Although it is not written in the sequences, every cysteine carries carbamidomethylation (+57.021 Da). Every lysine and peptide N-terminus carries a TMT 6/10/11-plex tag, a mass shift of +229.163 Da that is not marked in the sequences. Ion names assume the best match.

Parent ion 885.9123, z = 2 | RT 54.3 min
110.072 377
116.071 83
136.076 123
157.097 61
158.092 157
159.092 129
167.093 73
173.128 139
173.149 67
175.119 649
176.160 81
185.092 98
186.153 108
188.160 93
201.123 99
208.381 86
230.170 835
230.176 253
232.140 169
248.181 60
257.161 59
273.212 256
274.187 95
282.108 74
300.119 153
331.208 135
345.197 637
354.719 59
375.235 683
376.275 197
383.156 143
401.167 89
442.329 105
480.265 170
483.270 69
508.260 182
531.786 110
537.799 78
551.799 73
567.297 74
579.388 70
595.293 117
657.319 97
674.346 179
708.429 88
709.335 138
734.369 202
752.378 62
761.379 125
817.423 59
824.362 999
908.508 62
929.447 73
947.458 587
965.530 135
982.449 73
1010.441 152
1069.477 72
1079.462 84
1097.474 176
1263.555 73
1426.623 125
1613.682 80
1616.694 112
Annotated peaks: y1 +R (175.119), y2 +V (274.187), y3 +T (375.235), y6 +PSD (674.346), y7 +S (761.379), y8 +W (947.458), y11 +SND (1263.555), y12 +Y (1426.623), b1 +D (345.197), b2 +Y (508.260), b3 +S (595.293), b4 +N (709.335), b5 +D (824.362), b6 +W (1010.441), b7 +S (1097.474), y1-NH3 (158.092), y2-NH3 (257.161), y6-NH3 (657.319), y8-H2O (929.447), b7-H2O (1079.462), a2 (480.265), a3 (567.297), a6 (982.449), a7 (1069.477), internal-SP-CO (157.097), internal-TV-CO (173.128), internal-SP (185.092), internal-TV (201.123), internal-PSD-H2O (282.108), internal-PSD (300.119), internal-PSDT (401.167), imm(Y) (136.076), imm(W) (159.092), whole tag (230.170)
Possible identities: {"DYSNDWSPSDTVR": 0.99}
Elemental formula: C73[13C]4H112N19[15N]O28
Error: +2.3 ppm
Organism: Homo sapiens
Neutral mass: 1769.810 Da

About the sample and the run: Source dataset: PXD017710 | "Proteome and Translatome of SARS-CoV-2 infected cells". The sample comes from Homo sapiens. Methanol/chloroform precipitation, urea lysis, LysC/trypsin digestion, C18 SepPak desalting, TMT labelling, pooling, high-pH reversed-phase fractionation (8 fractions); Q Exactive HF. Conditions of this sample: run type: fraction series; material: cells; fraction: 2. The digesting enzyme was trypsin. The peptide ions were fragmented by HCD; the mass spectrometer was Q Exactive HF.